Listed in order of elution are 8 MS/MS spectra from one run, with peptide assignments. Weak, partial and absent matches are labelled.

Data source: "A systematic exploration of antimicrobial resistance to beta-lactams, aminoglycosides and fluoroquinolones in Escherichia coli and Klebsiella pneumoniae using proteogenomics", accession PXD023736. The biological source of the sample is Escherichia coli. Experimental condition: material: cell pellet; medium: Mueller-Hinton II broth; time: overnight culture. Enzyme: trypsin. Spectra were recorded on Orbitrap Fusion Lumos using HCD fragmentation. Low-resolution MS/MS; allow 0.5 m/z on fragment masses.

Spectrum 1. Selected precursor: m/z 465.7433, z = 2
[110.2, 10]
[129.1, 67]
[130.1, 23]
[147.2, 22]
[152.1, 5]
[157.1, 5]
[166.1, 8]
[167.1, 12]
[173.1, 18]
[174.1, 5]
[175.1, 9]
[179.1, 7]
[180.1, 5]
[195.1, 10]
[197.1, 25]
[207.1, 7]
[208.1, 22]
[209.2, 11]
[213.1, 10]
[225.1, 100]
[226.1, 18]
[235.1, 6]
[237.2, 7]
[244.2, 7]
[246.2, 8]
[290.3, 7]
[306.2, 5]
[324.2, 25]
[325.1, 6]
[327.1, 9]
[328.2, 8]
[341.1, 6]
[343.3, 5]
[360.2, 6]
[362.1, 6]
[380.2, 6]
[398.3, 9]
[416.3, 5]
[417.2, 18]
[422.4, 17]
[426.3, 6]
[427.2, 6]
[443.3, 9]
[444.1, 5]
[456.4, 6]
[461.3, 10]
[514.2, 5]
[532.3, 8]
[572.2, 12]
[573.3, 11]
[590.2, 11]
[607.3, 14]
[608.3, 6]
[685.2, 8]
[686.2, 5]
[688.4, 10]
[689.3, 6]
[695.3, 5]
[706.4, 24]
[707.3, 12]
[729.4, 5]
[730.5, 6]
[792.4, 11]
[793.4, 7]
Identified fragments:
147.2,y(1)
246.2,y(2)
360.2,y(3)
417.2,y(4)
607.3,y(5)
706.4,y(6)
422.4,y(7)++
225.1,b(2)
324.2,b(3)
514.2,b(4)
685.2,b(6)
129.1,y(1)-H2O
207.1,b(2)-H2O
306.2,b(3)-H2O
197.1,a(2)
110.2,imm H
608.3,y(5) isotope
707.3,y(6) isotope
Suggested sequence: SHVW(kyn)GNVK
Match confidence: very likely, 90%
Runners-up: none
Formula: C41H63N13O12 | Explained intensity: 49% | Measured neutral mass: 929.472 Da | Order not shown by the fragments: none

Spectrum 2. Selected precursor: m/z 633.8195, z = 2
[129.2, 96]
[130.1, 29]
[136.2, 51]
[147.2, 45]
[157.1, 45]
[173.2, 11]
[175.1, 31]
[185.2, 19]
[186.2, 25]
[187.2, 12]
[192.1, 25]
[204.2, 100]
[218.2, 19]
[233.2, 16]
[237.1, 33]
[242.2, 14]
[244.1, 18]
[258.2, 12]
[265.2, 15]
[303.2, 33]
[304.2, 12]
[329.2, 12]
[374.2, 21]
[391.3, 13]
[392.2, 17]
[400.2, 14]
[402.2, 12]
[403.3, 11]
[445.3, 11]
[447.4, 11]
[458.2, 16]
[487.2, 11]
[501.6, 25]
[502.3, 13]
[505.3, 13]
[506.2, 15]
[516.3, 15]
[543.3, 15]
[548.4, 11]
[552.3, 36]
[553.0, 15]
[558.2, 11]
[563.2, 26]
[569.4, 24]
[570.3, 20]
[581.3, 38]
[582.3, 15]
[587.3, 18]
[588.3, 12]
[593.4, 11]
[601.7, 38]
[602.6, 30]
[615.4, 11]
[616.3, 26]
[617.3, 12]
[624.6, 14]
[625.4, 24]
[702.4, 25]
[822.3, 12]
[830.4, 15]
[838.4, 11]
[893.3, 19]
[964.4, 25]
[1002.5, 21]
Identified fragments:
147.2,y(1)
204.2,y(2)
303.2,y(3)
374.2,y(4)
445.3,y(5)
516.3,y(6)
587.3,y(7)
702.4,y(8)
830.4,y(9)
1002.5,y(11)
552.3,y(12)++
265.2,b(2)
822.3,b(8)
893.3,b(9)
964.4,b(10)
129.2,y(1)-H2O
186.2,y(2)-H2O
237.1,a(2)
Suggested sequence: YTGN(deam)KDAAAAVGK
Match confidence: near certain, 98%
Runners-up: none
Formula: C54H87N15O20 | Explained intensity: 40% | Measured neutral mass: 1265.624 Da | Order not shown by the fragments: G3-N4

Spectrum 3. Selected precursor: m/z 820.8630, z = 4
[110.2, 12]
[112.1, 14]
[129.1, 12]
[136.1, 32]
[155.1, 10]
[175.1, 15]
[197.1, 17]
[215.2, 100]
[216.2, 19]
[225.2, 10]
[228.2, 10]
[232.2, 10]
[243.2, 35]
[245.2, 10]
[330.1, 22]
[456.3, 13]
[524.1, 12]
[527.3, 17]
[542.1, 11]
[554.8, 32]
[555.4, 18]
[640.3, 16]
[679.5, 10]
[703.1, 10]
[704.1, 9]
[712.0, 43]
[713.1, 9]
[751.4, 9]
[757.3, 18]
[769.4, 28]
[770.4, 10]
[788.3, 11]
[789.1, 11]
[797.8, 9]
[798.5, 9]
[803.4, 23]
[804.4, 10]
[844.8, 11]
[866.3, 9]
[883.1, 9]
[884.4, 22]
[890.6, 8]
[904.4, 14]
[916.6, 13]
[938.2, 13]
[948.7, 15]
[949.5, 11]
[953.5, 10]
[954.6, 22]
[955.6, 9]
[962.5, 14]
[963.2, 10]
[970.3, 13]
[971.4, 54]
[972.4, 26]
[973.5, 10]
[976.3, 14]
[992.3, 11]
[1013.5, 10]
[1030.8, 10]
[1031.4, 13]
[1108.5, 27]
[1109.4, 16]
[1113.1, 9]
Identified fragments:
175.1,y(1)
232.2,y(2)
456.3,y(4)
527.3,y(5)
640.3,y(6)
769.4,y(7)
884.4,y(8)
971.4,y(9)
1108.5,y(10)
554.8,y(10)++
712.0,y(14)++
797.8,y(16)++
890.6,y(18)++
962.5,y(20)++
1031.4,y(21)++
904.4,y(26)+++
243.2,b(2)
679.5,b(11)++
215.2,a(2)
751.4,y(7)-H2O or b(13)++
953.5,y(9)-H2O or y(20)-H2O++
110.2,imm H
136.1,imm Y
770.4,y(7) isotope
972.4,y(9) isotope
1109.4,y(10) isotope
Suggested sequence: EILNTDSM(ox)HYHGSNAGN(deam)GGTVHSDEIASHGR
Match confidence: very likely, 90%
Runners-up: none
Formula: C133H202N44O52S | Explained intensity: 56% | Measured neutral mass: 3279.423 Da | Order not shown by the fragments: E1-I2, L3-T5, D6-Y10, G12-S13, N14-A15, G16-N17, G18-V21, S28-H29

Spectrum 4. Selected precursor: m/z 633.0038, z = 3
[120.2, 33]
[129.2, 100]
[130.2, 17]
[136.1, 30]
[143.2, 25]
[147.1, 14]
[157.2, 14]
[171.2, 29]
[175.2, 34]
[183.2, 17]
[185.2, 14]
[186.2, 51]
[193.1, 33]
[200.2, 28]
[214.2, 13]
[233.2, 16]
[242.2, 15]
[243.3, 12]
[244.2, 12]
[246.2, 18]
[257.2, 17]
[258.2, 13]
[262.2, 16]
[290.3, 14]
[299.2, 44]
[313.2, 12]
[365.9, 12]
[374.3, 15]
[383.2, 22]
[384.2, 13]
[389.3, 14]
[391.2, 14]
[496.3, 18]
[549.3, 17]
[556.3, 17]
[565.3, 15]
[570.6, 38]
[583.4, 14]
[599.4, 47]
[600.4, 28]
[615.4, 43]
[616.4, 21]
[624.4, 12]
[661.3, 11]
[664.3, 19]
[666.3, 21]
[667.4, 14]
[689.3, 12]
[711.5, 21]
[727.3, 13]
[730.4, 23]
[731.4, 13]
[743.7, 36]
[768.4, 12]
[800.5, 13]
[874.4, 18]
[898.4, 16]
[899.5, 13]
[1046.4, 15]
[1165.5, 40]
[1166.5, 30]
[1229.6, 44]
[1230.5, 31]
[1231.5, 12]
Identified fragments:
175.2,y(1)
246.2,y(2)
383.2,y(3)
496.3,y(4)
730.4,y(6)
365.9,y(6)++
1229.6,y(11)
615.4,y(11)++
743.7,y(14)++
171.2,b(2)
299.2,b(3)
157.2,y(1)-H2O
143.2,a(2)
731.4,y(6) isotope
1230.5,y(11) isotope
Suggested sequence: VAQIAGKPSSEVSM(ox)IHAR
Match confidence: near certain, 99%
Runners-up: none
Formula: C80H137N25O26S | Explained intensity: 28% | Measured neutral mass: 1895.990 Da | Specificity: one end was not made by the enzyme | Order not shown by the fragments: V1-A2, A5-K7, P8-V12, S13-M14

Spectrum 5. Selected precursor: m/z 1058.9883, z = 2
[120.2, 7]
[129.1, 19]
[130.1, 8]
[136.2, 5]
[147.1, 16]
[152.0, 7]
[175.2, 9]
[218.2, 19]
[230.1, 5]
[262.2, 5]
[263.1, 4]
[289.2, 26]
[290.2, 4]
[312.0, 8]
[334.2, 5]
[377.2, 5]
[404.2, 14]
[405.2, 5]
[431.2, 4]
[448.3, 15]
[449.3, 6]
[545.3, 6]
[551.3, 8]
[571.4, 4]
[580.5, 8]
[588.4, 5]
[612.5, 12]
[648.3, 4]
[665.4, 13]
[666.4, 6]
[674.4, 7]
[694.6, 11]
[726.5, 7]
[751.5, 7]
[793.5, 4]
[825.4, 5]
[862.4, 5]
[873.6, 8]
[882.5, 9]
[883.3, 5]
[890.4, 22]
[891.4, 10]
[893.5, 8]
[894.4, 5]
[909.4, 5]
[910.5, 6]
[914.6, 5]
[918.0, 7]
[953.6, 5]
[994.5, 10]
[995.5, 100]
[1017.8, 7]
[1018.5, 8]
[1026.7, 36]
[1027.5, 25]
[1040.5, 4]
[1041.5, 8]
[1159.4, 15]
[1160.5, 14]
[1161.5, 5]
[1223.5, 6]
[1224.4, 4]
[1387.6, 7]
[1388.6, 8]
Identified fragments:
147.1,y(1)
218.2,y(2)
289.2,y(3)
404.2,y(4)
551.3,y(5)
665.4,y(6)
893.5,y(8)
994.5,y(17)++
448.3,b(3)
545.3,b(4)
674.4,b(5)
890.4,b(7)
1223.5,b(10)
612.5,b(10)++
129.1,y(1)-H2O
648.3,y(6)-NH3
431.2,b(3)-NH3
862.4,a(7)
120.2,imm F
136.2,imm Y
405.2,y(4) isotope
666.4,y(6) isotope
891.4,b(7) isotope
894.4,y(8) isotope
1224.4,b(10) isotope
Suggested sequence: KYRPETDM(ox)ADLDNFDAAK as its M+1 isotope
Match confidence: near certain, 99%
Runners-up: none
Formula: C90H138N24O33S | Explained intensity: 39% | Measured neutral mass: 2115.962 Da (M+1 peak) | Order not shown by the fragments: Y2-R3, T6-D7, M8-D10, L11-D12

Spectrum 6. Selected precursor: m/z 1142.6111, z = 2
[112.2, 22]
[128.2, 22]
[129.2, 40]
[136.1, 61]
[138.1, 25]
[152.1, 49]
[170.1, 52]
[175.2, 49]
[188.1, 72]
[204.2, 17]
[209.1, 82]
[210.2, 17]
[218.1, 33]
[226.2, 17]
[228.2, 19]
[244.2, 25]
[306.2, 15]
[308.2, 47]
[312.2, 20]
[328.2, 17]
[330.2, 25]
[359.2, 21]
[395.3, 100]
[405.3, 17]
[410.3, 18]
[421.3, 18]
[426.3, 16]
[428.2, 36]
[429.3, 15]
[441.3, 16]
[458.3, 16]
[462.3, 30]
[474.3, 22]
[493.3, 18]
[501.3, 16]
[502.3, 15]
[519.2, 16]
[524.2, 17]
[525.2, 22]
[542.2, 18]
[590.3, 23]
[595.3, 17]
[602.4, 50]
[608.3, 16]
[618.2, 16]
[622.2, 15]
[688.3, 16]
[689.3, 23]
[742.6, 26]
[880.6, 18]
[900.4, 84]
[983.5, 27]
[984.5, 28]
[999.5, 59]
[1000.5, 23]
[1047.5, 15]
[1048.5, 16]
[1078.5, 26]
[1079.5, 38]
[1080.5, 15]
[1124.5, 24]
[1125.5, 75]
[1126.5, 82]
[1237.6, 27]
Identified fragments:
218.1,y(2)
519.2,y(5)
590.3,y(6)
689.3,y(7)
1047.5,y(10)
209.1,b(2)
308.2,b(3)
493.3,b(5)
622.2,b(6)
129.2,y(1)-H2O
501.3,y(5)-H2O
Suggested sequence: AHVKGESTEALLPNM(ox)VATSLAK as its M+1 isotope
Match confidence: very likely, 90%
Runners-up: none
Formula: C98H167N27O33S | Explained intensity: 17% | Measured neutral mass: 2283.208 Da (M+1 peak) | Order not shown by the fragments: A1-H2, K4-G5, S7-L12, P13-M15, T18-L20, A21-K22

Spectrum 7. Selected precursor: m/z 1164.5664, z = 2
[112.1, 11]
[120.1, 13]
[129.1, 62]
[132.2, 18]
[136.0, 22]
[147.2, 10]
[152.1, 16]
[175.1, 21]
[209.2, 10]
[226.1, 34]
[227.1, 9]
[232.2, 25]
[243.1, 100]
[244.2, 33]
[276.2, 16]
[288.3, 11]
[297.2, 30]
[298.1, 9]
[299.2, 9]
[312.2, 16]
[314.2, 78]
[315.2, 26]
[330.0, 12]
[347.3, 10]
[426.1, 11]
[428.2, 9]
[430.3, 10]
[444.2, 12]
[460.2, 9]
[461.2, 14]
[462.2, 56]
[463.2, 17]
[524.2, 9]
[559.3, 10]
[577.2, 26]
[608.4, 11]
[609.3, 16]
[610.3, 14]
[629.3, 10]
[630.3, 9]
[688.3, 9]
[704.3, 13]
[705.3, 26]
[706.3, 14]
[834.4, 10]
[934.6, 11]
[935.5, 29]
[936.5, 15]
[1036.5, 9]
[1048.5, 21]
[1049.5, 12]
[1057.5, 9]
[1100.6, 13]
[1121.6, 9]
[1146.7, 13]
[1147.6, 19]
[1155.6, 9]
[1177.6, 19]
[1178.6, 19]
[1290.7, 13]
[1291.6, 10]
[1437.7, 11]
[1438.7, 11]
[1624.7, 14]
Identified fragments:
175.1,y(1)
232.2,y(2)
462.2,y(4)
577.2,y(5)
705.3,y(6)
834.4,y(7)
935.5,y(8)
1048.5,y(9)
1177.6,y(10)
1290.7,y(11)
1437.7,y(12)
243.1,b(2)
314.2,b(3)
461.2,b(4)
704.3,b(6)
559.3,y(5)-H2O
688.3,y(6)-NH3
226.1,b(2)-NH3
297.2,b(3)-NH3
444.2,b(4)-NH3
120.1,imm F
463.2,y(4) isotope
706.3,y(6) isotope
936.5,y(8) isotope
1049.5,y(9) isotope
1291.6,y(11) isotope
1438.7,y(12) isotope
Suggested sequence: NQAFKN(deam)GEFIEITEKDTEGR as its M+1 isotope
Match confidence: likely, 70%
Runners-up: NQAFKNGEFIEITEKDTEGR as its M+2 isotope (long shot, 15%)
Measured neutral mass: 2327.118 Da (M+1 peak)

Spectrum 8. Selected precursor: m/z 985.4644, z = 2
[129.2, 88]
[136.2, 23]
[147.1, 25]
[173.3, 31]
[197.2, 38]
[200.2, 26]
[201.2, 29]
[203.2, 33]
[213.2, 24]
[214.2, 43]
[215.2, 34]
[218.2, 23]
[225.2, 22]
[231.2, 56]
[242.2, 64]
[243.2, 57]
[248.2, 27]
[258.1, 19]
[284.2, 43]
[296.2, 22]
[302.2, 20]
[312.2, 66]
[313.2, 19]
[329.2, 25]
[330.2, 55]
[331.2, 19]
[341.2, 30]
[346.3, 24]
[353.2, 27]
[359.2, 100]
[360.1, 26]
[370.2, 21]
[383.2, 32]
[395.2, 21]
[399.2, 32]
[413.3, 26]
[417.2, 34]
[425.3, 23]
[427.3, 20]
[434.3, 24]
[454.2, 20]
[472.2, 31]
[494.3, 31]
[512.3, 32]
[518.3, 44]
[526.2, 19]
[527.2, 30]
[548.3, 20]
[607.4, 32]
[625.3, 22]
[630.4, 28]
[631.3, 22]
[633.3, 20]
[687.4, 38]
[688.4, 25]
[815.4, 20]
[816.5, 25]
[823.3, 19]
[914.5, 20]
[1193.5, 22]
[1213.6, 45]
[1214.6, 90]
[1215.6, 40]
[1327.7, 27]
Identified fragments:
147.1,y(1)
218.2,y(2)
346.3,y(3)
417.2,y(4)
518.3,y(5)
633.3,y(6)
823.3,y(7)
231.2,b(2)
359.2,b(3)
472.2,b(4)
129.2,y(1)-H2O
200.2,y(2)-H2O
201.2,y(2)-NH3
329.2,y(3)-NH3
399.2,y(4)-H2O
341.2,b(3)-H2O
454.2,b(4)-H2O
203.2,a(2)
360.1,b(3) isotope
Suggested sequence: TEQLQLDTAM(ox)W(kyn)DTAQAK
Match confidence: very likely, 90%
Runners-up: none
Formula: C82H132N22O32S | Explained intensity: 33% | Measured neutral mass: 1968.914 Da | Order not shown by the fragments: T1-E2, Q5-M10